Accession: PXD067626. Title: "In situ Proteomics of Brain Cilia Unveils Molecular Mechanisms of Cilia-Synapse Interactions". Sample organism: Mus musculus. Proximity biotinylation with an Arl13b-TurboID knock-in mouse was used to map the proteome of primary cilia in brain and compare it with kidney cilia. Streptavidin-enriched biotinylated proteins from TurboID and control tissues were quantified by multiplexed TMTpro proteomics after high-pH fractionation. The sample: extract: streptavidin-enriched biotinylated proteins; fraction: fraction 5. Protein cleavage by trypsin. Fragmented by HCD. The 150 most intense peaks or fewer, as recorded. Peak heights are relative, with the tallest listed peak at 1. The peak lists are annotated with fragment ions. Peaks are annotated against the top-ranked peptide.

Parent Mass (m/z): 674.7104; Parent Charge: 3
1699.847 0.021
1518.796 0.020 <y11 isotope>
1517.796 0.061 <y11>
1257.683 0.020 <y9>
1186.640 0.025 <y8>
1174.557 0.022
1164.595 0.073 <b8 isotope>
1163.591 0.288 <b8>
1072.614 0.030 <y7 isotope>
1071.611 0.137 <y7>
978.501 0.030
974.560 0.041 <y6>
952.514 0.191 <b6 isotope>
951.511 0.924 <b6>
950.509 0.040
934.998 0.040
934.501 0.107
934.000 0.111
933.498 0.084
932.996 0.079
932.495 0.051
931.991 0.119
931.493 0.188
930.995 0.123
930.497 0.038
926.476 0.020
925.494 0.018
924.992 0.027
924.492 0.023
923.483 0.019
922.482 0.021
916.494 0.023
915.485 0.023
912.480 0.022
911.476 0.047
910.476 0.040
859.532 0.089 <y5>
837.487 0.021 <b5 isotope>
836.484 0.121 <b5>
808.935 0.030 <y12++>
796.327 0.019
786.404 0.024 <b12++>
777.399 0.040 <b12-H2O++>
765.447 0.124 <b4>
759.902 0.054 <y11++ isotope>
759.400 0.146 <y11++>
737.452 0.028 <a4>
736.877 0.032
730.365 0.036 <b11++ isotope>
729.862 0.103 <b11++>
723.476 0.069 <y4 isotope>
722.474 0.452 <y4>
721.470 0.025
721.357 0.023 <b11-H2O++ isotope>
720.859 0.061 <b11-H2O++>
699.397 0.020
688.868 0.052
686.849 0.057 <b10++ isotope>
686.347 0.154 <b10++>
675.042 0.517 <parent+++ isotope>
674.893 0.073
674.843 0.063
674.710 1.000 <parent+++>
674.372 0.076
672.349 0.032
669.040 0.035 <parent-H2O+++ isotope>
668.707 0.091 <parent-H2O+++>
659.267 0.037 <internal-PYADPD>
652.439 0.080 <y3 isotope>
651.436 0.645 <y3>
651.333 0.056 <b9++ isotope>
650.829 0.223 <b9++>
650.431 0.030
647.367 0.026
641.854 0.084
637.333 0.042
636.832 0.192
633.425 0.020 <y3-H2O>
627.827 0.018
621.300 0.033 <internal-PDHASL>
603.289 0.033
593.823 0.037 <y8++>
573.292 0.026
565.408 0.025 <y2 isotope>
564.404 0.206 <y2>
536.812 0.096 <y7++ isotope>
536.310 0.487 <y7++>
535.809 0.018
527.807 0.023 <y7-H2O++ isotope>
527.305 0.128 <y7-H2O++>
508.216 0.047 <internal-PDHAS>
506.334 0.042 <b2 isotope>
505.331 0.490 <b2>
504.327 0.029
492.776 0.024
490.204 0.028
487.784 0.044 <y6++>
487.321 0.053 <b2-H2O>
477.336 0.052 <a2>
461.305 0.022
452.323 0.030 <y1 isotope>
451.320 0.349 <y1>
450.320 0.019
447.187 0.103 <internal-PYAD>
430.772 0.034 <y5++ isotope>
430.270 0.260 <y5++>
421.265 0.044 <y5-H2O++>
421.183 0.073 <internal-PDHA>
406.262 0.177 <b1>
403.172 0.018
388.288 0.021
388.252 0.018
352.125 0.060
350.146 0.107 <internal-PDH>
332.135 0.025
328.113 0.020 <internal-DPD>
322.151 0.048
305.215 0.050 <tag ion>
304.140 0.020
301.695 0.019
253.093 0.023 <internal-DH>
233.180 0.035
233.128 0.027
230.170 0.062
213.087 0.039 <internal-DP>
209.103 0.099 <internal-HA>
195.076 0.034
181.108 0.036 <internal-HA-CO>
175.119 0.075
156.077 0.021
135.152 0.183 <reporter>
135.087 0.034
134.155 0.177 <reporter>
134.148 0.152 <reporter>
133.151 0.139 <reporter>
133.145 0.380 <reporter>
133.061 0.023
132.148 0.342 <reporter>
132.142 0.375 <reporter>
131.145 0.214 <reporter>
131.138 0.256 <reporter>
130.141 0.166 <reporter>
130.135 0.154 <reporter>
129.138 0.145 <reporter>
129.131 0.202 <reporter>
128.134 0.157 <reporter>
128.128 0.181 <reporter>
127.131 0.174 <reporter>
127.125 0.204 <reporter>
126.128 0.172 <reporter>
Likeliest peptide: [+304.2071]-TVPYADPDHASLK[+304.2071]
Certainty: 99%
Modified residues: a TMTpro tag on the N-terminus and a TMTpro tag on K13
Precursor error: +0.7 ppm
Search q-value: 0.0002
Protein: Presequence protease, mitochondrial (Pitrm1, Q8K411)
Position in protein: 871-883
Species: Mus musculus
Measured neutral mass: 2021.109 Da